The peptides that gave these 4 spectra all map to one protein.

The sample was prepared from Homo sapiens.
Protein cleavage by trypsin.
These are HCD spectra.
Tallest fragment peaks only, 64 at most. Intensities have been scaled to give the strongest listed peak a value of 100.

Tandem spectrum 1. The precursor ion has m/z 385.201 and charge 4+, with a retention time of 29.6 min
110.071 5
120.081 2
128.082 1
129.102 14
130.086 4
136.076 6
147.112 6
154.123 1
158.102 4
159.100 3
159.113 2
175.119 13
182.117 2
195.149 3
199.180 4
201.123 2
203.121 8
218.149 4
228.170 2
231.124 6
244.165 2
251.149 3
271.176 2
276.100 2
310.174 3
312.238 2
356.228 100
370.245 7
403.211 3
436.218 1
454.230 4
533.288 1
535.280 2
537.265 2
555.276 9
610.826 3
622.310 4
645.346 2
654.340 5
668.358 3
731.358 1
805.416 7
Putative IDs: {"MVSGMVKHITGSYK": 0.99}
Ion assignments:
- 129.102: y1-H2O
- 555.276: y5
- 203.121: a2
- 805.416: y7
- 136.076: imm. Y
- 147.112: y1
- 654.340: y12²⁺
- 110.071: imm. H
- 130.086: y1-NH3
- 454.230: y4
- 668.358: y6
- 610.826: y11²⁺
- 403.211: y7²⁺
- 310.174: y2
- 276.100: int SGM
- 537.265: y5-H2O
- 436.218: y4-H2O

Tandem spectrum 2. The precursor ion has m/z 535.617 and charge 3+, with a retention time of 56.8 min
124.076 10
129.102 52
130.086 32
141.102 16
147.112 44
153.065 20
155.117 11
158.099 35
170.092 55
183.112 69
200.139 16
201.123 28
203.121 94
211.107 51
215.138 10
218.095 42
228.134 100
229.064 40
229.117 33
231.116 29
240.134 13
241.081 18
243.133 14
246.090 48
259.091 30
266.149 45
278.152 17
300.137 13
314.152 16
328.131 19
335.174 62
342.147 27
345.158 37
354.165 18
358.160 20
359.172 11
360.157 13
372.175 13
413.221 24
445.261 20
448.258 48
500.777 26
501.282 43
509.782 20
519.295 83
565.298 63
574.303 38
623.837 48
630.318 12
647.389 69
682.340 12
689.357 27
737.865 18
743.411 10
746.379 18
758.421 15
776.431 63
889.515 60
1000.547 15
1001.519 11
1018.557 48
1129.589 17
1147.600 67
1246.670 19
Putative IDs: {"INMVEELEKALGMK": 0.99}
Ion assignments:
- 228.134: b2
- 203.121: int MV-CO
- 519.295: y5
- 647.389: y6
- 1147.600: y10
- 776.431: y7
- 565.298: y10-H2O²⁺
- 335.174: y3
- 889.515: y8
- 129.102: y1-H2O
- 211.107: b2-NH3
- 623.837: y11²⁺
- 246.090: int NM
- 448.258: y4
- 1018.557: y9
- 147.112: y1
- 218.095: int NM-CO
- 574.303: y10²⁺
- 345.158: int NMV
- 229.117: int VE
- 130.086: y1-NH3
- 259.091: int EE
- 231.116: int MV
- 201.123: int VE-CO
- 689.357: y12²⁺
- 342.147: b3-NH3
- 500.777: y9-H2O²⁺
- 358.160: int VEE
- 509.782: y9²⁺
- 445.261: y8²⁺
- 1246.670: y11
- 746.379: y13²⁺
- 241.081: int EE-H2O
- 354.165: int EEL-H2O
- 737.865: y13-NH3²⁺
- 278.152: y2
- 1129.589: y10-H2O
- 200.139: a2
- 758.421: y7-H2O
- 1000.547: y9-H2O
- 243.133: int EL
- 372.175: int EEL
- 360.157: int MVE
- 359.172: b3
- 215.138: int EL-CO

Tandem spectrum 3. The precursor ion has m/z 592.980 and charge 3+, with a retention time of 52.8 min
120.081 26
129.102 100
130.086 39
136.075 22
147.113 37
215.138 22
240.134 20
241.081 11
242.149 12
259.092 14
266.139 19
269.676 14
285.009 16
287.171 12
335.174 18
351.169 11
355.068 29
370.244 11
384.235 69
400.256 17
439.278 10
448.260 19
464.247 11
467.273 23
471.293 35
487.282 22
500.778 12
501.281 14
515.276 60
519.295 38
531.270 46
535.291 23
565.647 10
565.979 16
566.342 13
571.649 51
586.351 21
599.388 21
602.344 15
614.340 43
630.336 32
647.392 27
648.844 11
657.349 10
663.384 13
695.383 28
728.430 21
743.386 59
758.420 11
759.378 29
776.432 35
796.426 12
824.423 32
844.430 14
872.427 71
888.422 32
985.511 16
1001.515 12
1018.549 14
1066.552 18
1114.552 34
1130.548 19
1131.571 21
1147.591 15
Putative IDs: {"RINM[Oxidation]VEELEKALGMK": 0.99}
Ion assignments:
- 129.102: y1-H2O
- 384.235: b3
- 571.649: prec-CH4SO³⁺
- 531.270: b4
- 130.086: y1-NH3
- 519.295: y5
- 147.113: y1
- 776.432: y7
- 824.423: b7-CH4SO
- 888.422: b7
- 630.336: b5
- 759.378: b6
- 695.383: b6-CH4SO
- 647.392: y6
- 467.273: b4-CH4SO
- 266.139: b4²⁺
- 448.260: y4
- 1130.548: b9
- 1066.552: b9-CH4SO
- 335.174: y3
- 602.344: a5
- 1147.591: y10
- 1018.549: y9
- 501.281: y9-H2O²⁺ isotope
- 566.342: b5-CH4SO
- 1001.515: b8
- 500.778: y9-H2O²⁺
- 242.149: int ALG
- 758.420: y7-H2O
- 370.244: int KALG

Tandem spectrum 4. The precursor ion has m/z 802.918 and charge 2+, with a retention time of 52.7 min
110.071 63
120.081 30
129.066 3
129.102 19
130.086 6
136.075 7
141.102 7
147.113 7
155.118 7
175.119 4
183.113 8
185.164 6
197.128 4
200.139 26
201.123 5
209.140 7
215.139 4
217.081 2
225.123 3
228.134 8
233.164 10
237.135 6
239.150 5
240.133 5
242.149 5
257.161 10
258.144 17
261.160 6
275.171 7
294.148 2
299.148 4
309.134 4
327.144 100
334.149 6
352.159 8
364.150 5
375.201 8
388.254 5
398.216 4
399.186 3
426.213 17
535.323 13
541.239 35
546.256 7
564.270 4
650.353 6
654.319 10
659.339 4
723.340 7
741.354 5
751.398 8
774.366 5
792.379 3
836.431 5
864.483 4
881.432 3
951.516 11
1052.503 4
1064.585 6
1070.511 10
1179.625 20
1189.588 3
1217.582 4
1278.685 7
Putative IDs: {"[Acetyl]-FHVDISLTDFIQK": 0.99}
Ion assignments:
- 327.144: b2
- 110.071: imm. H
- 541.239: b4
- 120.081: imm. F
- 1179.625: y10
- 129.102: y1-H2O
- 258.144: y2-NH3
- 426.213: b3
- 535.323: y4
- 951.516: y8
- 1070.511: b9
- 654.319: b5
- 233.164: int FI-CO
- 257.161: y2-H2O
- 751.398: y6
- 352.159: int HVD
- 183.113: int IS-H2O
- 209.140: int HV-CO
- 723.340: b6-H2O
- 1278.685: y11
- 275.171: y2
- 147.113: y1
- 237.135: int HV
- 650.353: y5
- 261.160: int FI
- 130.086: y1-NH3
- 201.123: int IS
- 242.149: int IQ
- 364.150: int TDF
- 388.254: y3
- 741.354: b6
- 836.431: b7-H2O
- 398.216: a3
- 1052.503: b9-H2O
- 215.139: int LT
- 309.134: b2-H2O
- 299.148: a2
- 864.483: y7
- 1217.582: b10
- 197.128: int LT-H2O
- 1189.588: a10
- 217.081: int TD

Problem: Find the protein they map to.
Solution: Lysine--tRNA ligase (KARS1, Q15046).

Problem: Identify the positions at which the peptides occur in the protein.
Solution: FHVDISLTDFIQK (99-111), MVSGMVKHITGSYK (357-370), RINMVEELEKALGMK (393-407), INMVEELEKALGMK (394-407).

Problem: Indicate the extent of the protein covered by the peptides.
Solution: 7% (42 of 597 residues).